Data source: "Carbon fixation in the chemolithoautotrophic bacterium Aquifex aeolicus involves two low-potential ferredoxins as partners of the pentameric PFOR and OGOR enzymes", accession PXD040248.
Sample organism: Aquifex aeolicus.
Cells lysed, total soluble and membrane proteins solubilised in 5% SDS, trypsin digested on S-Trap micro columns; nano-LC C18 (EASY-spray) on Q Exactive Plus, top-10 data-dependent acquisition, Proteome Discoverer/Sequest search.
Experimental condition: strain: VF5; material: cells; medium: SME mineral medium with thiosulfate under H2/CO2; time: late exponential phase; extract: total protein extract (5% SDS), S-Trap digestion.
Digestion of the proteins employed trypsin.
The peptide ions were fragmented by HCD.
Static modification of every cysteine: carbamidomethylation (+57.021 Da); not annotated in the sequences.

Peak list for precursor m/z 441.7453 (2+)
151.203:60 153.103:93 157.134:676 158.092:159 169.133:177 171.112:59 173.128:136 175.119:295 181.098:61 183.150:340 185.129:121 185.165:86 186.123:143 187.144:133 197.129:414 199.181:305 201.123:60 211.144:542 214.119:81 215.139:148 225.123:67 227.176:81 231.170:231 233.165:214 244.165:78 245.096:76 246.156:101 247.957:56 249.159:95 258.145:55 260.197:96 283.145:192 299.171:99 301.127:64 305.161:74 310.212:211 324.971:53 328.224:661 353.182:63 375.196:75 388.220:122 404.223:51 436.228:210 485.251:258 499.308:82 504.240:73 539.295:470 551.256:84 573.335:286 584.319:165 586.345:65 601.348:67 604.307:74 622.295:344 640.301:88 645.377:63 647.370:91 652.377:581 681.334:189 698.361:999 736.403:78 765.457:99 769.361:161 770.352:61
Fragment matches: 175.119 -> y1, 485.251 -> y3, 584.319 -> y4, 698.361 -> y5, 185.129 -> b2, 299.171 -> b3, 158.092 -> y1-NH3, 305.161 -> y2-NH3, 681.334 -> y5-NH3, 157.134 -> a2
Shortlist:
  ALNVYFR - high
Taxon: Aquifex aeolicus
Neutral mass: 881.476 Da
Residues whose order the peaks leave open: A1-L2, Y5-F6